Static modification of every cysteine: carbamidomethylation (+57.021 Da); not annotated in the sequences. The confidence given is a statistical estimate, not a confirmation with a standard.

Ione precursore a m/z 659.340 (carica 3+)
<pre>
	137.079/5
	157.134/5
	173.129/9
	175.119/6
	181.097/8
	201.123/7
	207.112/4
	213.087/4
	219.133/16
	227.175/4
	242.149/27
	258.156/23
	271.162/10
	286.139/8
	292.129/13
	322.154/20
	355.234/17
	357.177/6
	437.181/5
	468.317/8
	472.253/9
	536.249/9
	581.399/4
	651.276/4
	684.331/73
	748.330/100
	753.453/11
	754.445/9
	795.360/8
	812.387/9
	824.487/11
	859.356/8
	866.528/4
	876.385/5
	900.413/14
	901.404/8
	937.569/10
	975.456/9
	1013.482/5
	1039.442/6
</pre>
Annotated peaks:
175.119,y1
213.087,internal PD
227.175,internal IL
242.149,b2
258.156,y2-CH4SO
286.139,internal LGD
292.129,internal YQ
322.154,y2
355.234,b3
357.177,internal GDLA
437.181,y3
468.317,b4
472.253,y4-CH4SO
536.249,y4
581.399,b5
651.276,y5
684.331,y6-CH4SO
748.330,y6
753.453,b7
812.387,y7-CH4SO
859.356,y7-NH3
866.528,b8
876.385,y7
937.569,b9
975.456,y8-CH4SO
1039.442,y8
Suggested sequence: LQILLGDLAYQPDVDM(+15.99)R
Match confidence: 0.90
Elemental formula: C87H142N22O28S; Calculated mass: 1975.0085 Da; Backbone bonds with an ion: 14 of 16; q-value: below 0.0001; Observed mass: 1974.998 Da; Order taken from the database: L1-Q2, G6-D7

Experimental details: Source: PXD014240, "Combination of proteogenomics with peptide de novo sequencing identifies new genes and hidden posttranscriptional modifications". organism=Sordaria macrospora. The protease used was trypsin.